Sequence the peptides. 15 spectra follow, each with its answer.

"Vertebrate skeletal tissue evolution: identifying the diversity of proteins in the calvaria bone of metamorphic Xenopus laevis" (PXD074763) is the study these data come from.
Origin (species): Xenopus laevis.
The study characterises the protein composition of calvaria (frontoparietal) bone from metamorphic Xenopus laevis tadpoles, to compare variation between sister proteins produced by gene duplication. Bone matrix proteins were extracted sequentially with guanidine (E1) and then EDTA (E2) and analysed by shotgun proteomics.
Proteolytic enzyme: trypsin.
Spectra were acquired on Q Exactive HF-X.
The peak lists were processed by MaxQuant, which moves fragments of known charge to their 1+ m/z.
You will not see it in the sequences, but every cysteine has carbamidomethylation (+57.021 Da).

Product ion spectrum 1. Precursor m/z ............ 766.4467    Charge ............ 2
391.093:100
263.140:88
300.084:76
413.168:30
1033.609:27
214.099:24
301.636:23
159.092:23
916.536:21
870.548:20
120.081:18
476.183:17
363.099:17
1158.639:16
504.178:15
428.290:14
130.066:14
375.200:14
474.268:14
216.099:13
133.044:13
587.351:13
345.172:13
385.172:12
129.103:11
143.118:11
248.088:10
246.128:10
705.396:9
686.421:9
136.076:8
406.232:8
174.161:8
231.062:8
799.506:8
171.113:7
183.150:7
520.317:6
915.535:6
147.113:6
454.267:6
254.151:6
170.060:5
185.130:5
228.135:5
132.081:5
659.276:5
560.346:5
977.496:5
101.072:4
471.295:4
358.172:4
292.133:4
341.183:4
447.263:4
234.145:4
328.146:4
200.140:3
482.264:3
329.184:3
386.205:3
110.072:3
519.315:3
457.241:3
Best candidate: GLTNLYALVIVNNK
Certainty: 99%
Observed mass: 1530.879 Da
What each peak is: 129.103 = y1-H2O | 136.076 = immonium Y | 143.118 = a2 | 147.113 = y1 | 171.113 = b2 | 254.151 = b3-H2O | 358.172 = y3-NH3 | 375.200 = y3 | 386.205 = b4 | 457.241 = y4-NH3 | 474.268 = y4 | 482.264 = b5-NH3 | 587.351 = y5 | 686.421 = y6 | 799.506 = y7 | 870.548 = y8 | 1033.609 = y9

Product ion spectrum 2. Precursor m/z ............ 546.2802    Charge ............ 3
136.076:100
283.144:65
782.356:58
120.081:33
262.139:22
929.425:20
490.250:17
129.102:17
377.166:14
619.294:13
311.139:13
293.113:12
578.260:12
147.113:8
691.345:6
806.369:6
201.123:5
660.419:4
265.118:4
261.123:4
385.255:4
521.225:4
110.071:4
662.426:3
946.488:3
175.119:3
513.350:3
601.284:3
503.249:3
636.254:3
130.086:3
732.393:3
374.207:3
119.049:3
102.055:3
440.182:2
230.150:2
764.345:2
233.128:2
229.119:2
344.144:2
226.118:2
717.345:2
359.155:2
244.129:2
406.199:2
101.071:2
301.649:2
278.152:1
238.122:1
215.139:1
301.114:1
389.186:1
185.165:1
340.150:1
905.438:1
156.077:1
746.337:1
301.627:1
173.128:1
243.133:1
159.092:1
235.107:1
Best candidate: TKPYIEVDIGDQMK
Certainty: 99%
Observed mass: 1635.819 Da
What each peak is: 101.071 = immonium Q | 102.055 = immonium E | 129.102 = y1-H2O | 130.086 = y1-NH3 | 136.076 = immonium Y | 147.113 = y1 | 230.150 = b2 | 261.123 = y4++ | 278.152 = y2 | 301.114 = int GDQ | 344.144 = int EVD | 374.207 = int PYI | 389.186 = y3-NH3 | 406.199 = int YIE | 503.249 = int PYIE | 578.260 = y5 | 691.345 = y6 | 717.345 = int PYIEVD | 732.393 = b6 | 806.369 = y7 | 905.438 = y8 | 946.488 = b8

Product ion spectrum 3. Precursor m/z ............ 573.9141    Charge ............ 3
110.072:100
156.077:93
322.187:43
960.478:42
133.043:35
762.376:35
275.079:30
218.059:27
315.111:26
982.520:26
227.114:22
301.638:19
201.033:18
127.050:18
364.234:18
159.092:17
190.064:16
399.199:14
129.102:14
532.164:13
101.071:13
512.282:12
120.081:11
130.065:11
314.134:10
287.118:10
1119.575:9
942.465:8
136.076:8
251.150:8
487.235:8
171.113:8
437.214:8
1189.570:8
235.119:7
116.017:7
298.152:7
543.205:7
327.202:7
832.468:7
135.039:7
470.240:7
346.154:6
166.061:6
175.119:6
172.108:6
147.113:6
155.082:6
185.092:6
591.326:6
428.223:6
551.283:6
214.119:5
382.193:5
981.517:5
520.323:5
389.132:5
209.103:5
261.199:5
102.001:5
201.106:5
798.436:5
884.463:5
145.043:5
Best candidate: GCPGCPMPTPLDDFR
Certainty: 99%
Observed mass: 1718.720 Da
What each peak is: 120.081 = immonium F | 133.043 = immonium C(cam) | 175.119 = y1 | 190.064 = a2 | 218.059 = b2 | 287.118 = a3 | 315.111 = b3 | 322.187 = y2 | 389.132 = int CPM | 437.214 = y3 | 532.164 = b5 | 543.205 = int PGCPM | 762.376 = y6 | 942.465 = y8-H2O | 960.478 = y8

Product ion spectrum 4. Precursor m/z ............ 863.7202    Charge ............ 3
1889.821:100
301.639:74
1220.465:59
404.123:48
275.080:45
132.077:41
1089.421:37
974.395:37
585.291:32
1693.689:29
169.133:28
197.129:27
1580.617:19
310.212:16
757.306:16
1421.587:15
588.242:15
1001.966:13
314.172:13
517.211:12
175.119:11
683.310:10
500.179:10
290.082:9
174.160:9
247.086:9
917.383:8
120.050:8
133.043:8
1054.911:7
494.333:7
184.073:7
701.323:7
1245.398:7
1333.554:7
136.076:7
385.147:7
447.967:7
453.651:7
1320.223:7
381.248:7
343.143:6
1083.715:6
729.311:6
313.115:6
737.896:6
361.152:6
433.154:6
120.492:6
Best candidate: NCELALPVICSIMNGGCDHLCR
Certainty: 90%
Observed mass: 2588.139 Da
What each peak is: 133.043 = immonium C(cam) | 175.119 = y1 | 247.086 = a2 | 275.080 = b2 | 310.212 = int LPV | 314.172 = int ELA | 343.143 = int ICS-H2O | 361.152 = int ICS | 381.248 = int ALPV | 404.123 = b3 | 500.179 = b4-NH3 | 517.211 = b4 | 585.291 = y4 | 588.242 = b5 | 683.310 = b6-H2O | 701.323 = b6 | 917.383 = y7 | 974.395 = y8 | 1889.821 = b17

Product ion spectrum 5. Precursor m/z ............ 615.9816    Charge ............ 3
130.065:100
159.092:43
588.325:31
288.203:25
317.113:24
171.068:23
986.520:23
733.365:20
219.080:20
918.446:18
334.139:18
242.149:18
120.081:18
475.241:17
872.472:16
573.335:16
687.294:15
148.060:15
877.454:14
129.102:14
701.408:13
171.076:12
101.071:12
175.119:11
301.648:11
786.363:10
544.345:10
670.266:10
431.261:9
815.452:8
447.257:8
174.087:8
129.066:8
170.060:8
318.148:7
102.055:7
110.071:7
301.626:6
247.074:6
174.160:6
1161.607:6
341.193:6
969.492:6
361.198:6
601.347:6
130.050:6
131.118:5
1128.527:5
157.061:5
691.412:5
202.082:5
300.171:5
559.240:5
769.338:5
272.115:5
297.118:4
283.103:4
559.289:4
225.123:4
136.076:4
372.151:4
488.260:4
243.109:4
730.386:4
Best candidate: LQIGM(ox)LQQGQCGLDLR
Certainty: 90%
Observed mass: 1844.923 Da
What each peak is: 101.071 = immonium Q | 175.119 = y1 | 225.123 = b2-NH3 | 242.149 = b2 | 288.203 = y2 | 559.289 = b5 | 573.335 = y5 | 733.365 = y6 | 918.446 = y8

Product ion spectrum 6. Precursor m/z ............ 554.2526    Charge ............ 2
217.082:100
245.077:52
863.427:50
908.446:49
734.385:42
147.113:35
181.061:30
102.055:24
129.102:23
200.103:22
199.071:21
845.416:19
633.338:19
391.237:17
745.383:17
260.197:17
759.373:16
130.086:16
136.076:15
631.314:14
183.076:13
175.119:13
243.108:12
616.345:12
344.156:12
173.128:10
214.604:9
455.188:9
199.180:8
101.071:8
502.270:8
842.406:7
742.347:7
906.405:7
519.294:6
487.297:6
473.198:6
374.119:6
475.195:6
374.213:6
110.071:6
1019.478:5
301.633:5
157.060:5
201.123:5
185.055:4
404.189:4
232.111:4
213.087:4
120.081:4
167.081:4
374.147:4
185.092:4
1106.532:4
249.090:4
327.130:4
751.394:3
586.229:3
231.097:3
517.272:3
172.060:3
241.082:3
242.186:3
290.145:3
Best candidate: DEETNQMLK
Certainty: 99%
Observed mass: 1106.491 Da
What each peak is: 101.071 = immonium Q | 102.055 = immonium E | 129.102 = y1-H2O | 130.086 = y1-NH3 | 147.113 = y1 | 213.087 = int ET-H2O | 217.082 = a2 | 231.097 = int ET | 242.186 = y2-H2O | 243.108 = int NQ | 245.077 = b2 | 260.197 = y2 | 344.156 = int TNQ | 374.119 = b3 | 374.147 = int NQM | 374.213 = y3-NH3 | 391.237 = y3 | 473.198 = int ETNQ | 475.195 = int TNQM | 502.270 = y4-NH3 | 519.294 = y4 | 633.338 = y5 | 734.385 = y6 | 845.416 = y7-H2O | 863.427 = y7

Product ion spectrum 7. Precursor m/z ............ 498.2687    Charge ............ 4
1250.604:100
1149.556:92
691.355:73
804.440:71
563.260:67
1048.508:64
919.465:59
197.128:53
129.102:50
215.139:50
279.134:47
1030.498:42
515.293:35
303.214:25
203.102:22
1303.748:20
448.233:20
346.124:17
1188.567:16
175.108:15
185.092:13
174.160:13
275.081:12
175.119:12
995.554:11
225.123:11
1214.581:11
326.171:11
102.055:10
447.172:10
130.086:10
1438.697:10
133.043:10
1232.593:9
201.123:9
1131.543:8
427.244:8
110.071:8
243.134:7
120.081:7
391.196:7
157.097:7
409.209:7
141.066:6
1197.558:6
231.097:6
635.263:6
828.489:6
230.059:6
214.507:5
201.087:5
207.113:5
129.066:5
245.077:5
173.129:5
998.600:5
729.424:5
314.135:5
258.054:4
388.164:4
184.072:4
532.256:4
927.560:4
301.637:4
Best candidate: CNLAEVPAHAVVTLPDKR
Certainty: 90%
Observed mass: 1989.046 Da
What each peak is: 102.055 = immonium E | 110.071 = immonium H | 133.043 = a1 | 175.119 = y1 | 258.054 = b2-NH3 | 275.081 = b2 | 303.214 = y2 | 388.164 = b3 | 515.293 = y4 | 532.256 = b10++ | 729.424 = y6 | 828.489 = y7 | 927.560 = y8 | 998.600 = y9 | 1303.748 = y12

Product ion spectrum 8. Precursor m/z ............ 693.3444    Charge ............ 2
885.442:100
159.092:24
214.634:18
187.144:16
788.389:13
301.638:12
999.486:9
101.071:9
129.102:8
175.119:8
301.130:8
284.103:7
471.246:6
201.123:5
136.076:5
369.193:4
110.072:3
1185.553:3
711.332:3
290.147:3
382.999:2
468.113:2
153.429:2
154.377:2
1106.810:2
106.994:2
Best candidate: VTWNPPSQSVDR
Certainty: 99%
Observed mass: 1384.674 Da
What each peak is: 101.071 = immonium Q | 159.092 = immonium W | 175.119 = y1 | 201.123 = b2 | 290.147 = y2 | 301.130 = int WN | 369.193 = b3-H2O | 788.389 = y7 | 885.442 = y8 | 999.486 = y9

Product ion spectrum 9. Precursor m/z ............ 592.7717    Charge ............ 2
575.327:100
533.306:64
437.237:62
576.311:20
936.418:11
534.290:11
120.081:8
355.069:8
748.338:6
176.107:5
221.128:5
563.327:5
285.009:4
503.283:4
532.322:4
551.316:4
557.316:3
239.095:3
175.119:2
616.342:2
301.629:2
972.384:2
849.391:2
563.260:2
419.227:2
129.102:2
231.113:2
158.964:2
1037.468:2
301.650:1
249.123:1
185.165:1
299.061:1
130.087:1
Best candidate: FTSTGQCIDR
Certainty: 90%
Observed mass: 1183.529 Da
What each peak is: 120.081 = immonium F | 175.119 = y1 | 221.128 = a2 | 231.113 = b2-H2O | 249.123 = b2 | 563.260 = y4 | 748.338 = y6 | 849.391 = y7 | 936.418 = y8 | 1037.468 = y9

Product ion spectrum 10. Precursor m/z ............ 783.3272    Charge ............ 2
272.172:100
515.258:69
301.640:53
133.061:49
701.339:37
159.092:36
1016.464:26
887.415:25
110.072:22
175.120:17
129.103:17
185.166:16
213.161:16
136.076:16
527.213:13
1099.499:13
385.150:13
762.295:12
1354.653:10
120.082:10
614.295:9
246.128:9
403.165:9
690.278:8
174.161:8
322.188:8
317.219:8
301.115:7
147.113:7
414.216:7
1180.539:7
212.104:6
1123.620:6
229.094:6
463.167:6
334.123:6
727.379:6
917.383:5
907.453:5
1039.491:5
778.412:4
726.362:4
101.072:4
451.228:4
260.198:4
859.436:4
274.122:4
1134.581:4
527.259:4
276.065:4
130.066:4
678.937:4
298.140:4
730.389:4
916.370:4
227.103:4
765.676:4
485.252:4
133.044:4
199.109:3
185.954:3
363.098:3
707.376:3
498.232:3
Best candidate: DTWM(ox)EWWPNER
Certainty: 99%
Observed mass: 1564.640 Da
What each peak is: 159.092 = immonium W | 175.120 = y1 | 385.150 = b3-H2O | 403.165 = b3 | 463.167 = int WM(ox)E | 498.232 = y4-NH3 | 515.258 = y4 | 701.339 = y5 | 887.415 = y6 | 1016.464 = y7 | 1099.499 = y8-CH4SO

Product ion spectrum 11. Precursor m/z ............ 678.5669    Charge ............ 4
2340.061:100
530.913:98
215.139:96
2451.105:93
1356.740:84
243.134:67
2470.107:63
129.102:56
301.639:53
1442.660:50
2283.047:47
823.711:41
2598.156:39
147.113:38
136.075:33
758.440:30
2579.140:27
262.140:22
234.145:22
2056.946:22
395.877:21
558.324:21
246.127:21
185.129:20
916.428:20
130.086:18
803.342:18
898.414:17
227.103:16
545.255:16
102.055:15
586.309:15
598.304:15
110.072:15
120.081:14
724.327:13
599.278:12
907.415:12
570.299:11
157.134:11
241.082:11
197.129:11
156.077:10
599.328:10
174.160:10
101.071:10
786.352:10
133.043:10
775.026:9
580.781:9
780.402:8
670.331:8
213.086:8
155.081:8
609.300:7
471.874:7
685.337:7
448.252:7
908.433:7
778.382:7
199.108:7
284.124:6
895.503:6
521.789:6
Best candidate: LEEGPDEKLEEGPDEKLEEGPDEK
Certainty: 90%
Observed mass: 2710.238 Da
What each peak is: 102.055 = immonium E | 129.102 = y1-H2O | 130.086 = y1-NH3 | 147.113 = y1 | 155.081 = int GP | 213.086 = int PD | 215.139 = a2 | 243.134 = b2 | 284.124 = int EGP | 545.255 = y5 | 599.278 = b16+++ | 786.352 = y14++ | 803.342 = y7 | 823.711 = y22+++ | 898.414 = b8 | 907.415 = y16++ | 916.428 = y8 | 1442.660 = y13 | 2283.047 = y20 | 2340.061 = y21 | 2451.105 = y22-H2O | 2598.156 = y23

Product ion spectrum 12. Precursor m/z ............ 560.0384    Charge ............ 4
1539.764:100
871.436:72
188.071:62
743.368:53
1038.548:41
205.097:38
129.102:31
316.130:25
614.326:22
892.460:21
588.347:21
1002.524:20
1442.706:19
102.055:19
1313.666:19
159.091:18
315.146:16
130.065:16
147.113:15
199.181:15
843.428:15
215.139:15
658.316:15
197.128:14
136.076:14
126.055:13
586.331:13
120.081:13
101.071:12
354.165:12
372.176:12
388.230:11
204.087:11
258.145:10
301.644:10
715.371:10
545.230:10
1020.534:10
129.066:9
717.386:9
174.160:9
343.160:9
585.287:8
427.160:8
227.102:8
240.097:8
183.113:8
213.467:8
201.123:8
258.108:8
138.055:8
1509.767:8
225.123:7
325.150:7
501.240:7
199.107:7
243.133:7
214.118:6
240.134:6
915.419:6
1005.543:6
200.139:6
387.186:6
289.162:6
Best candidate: EIEVNIPEGQEKPEAAVQEK
Certainty: 90%
Observed mass: 2236.124 Da
What each peak is: 101.071 = immonium Q | 102.055 = a1 | 129.102 = y1-H2O | 147.113 = y1 | 215.139 = a2 | 225.123 = b2-H2O | 243.133 = b2 | 258.145 = y2-H2O | 325.150 = int EVN-H2O | 343.160 = int EVN | 354.165 = b3-H2O | 372.176 = b3 | 387.186 = y3-NH3 | 585.287 = b5 | 1313.666 = y12 | 1442.706 = y13 | 1539.764 = y14

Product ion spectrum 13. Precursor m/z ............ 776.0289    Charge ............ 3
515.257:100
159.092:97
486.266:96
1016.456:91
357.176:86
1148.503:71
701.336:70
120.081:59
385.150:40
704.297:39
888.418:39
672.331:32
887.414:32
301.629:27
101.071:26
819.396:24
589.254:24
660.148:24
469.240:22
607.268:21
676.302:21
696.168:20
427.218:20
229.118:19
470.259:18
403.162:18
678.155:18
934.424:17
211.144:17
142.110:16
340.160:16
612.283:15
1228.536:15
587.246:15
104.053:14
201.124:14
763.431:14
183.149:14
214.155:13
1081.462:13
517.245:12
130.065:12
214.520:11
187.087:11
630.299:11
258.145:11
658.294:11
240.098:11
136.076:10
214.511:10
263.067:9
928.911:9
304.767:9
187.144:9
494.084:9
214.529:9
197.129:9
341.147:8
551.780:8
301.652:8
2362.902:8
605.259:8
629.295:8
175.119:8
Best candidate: VEQLPLTDAMFM(ox)DFGEPNQK
Certainty: 90%
Observed mass: 2325.065 Da
What each peak is: 101.071 = immonium Q | 104.053 = immonium M | 120.081 = immonium F | 201.124 = a2 | 229.118 = b2 | 258.145 = y2-NH3 | 340.160 = int PNQ | 341.147 = int EPN | 357.176 = b3 | 427.218 = int PLTD | 469.240 = y4-NH3 | 470.259 = b4 | 486.266 = y4 | 629.295 = int PLTDAM | 672.331 = y6 | 763.431 = b7-H2O | 819.396 = y7 | 928.911 = y16++ | 934.424 = y8 | 1081.462 = y9 | 1228.536 = y10

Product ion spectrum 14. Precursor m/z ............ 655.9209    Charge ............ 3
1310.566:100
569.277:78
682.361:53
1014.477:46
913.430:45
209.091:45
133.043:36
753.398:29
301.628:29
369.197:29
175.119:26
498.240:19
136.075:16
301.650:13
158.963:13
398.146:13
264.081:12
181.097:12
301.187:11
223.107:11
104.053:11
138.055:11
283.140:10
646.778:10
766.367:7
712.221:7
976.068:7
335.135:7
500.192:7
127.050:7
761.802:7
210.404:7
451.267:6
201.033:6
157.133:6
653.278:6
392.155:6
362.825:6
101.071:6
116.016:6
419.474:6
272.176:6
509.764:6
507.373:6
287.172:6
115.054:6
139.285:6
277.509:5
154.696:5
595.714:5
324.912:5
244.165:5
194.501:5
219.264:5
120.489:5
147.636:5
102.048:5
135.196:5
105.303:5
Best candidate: EPGCGCCMTCALAEGHR
Certainty: 99%
Observed mass: 1964.741 Da
What each peak is: 104.053 = immonium M | 133.043 = immonium C(cam) | 175.119 = y1 | 209.091 = b2-H2O | 369.197 = y3 | 498.240 = y4 | 569.277 = y5 | 653.278 = y11++ | 682.361 = y6 | 753.398 = y7 | 761.802 = y13++ | 913.430 = y8 | 1014.477 = y9

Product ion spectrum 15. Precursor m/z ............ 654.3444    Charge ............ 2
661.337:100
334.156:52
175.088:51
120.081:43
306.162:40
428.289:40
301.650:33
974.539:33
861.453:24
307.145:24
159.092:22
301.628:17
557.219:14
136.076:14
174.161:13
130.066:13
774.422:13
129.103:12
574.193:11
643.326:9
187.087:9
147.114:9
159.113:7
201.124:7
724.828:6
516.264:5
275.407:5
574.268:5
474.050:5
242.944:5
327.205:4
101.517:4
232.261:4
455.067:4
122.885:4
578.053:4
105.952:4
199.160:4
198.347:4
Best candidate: FWLSLPGSICK
Certainty: 99%
Observed mass: 1306.674 Da
What each peak is: 120.081 = immonium F | 129.103 = y1-H2O | 147.114 = y1 | 159.092 = immonium W | 201.124 = int LS | 306.162 = a2 | 307.145 = y2 | 334.156 = b2 | 516.264 = b4-H2O | 643.326 = y6-H2O | 661.337 = y6 | 774.422 = y7 | 861.453 = y8 | 974.539 = y9